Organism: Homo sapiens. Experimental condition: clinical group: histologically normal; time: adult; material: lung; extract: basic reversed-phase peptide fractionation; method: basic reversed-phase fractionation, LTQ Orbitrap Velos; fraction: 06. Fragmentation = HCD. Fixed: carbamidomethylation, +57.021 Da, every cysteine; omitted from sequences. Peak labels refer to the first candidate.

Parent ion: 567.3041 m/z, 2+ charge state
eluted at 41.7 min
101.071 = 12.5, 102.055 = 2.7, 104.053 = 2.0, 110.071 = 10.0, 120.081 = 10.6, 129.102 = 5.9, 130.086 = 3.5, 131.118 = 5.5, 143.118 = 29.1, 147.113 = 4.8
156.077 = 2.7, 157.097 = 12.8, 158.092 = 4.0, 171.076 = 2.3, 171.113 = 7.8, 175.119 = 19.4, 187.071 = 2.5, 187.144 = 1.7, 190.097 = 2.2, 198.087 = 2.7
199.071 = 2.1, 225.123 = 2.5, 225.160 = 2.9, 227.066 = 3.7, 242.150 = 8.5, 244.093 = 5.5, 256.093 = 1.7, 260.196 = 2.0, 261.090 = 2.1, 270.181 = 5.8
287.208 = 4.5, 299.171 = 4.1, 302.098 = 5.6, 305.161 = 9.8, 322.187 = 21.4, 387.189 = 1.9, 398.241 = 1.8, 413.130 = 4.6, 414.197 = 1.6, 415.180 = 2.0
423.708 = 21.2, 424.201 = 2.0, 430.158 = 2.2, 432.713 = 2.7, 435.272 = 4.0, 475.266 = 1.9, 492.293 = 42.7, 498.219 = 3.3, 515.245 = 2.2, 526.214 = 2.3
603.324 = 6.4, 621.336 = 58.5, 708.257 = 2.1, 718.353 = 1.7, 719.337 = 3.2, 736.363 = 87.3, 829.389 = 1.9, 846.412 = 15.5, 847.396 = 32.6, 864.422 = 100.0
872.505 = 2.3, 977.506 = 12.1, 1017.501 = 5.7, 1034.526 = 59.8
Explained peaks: 175.119 is y1 +R; 322.187 is y2 +F; 435.272 is y3 +I; 492.293 is y4 +G; 621.336 is y5 +E; 736.363 is y6 +D; 864.422 is y7 +Q; 432.713 is y7^2; 977.506 is y8 +I; 1034.526 is y9 +G; 157.097 is b2 +VG; 270.181 is b3 +I; 398.241 is b4 +Q; 158.092 is y1-17; 305.161 is y2-17; 475.266 is y4-17; 603.324 is y5-18; 718.353 is y6-18; 719.337 is y6-17; 846.412 is y7-18; 847.396 is y7-17; 423.708 is y7-18^2; 424.201 is y7-17^2; 1017.501 is y9-17; 129.102 is a2; 143.118 is int GI-28; 171.113 is int GI; 187.071 is int EG; 242.150 is int IQ; 244.093 is int QD; 299.171 is int GIQ; 302.098 is int DEG; 414.197 is int GIQD; 415.180 is int DEGI; 430.158 is int QDEG; 101.071 is immonium Q; 102.055 is immonium E; 120.081 is immonium F
Peptide matches:
1. VGIQDEGIFR [confident]
Mods: none
Formula: C50H80N14O16
Monoisotopic mass: 1132.5877 Da
Mass error: +5.3 ppm
Explained intensity: 89%
Bonds covered: 9 of 9
Source protein: Advanced glycosylation end product-specific receptor (AGER, Q15109)
Neutral mass: 1132.594 Da
Stretches of unproven order: none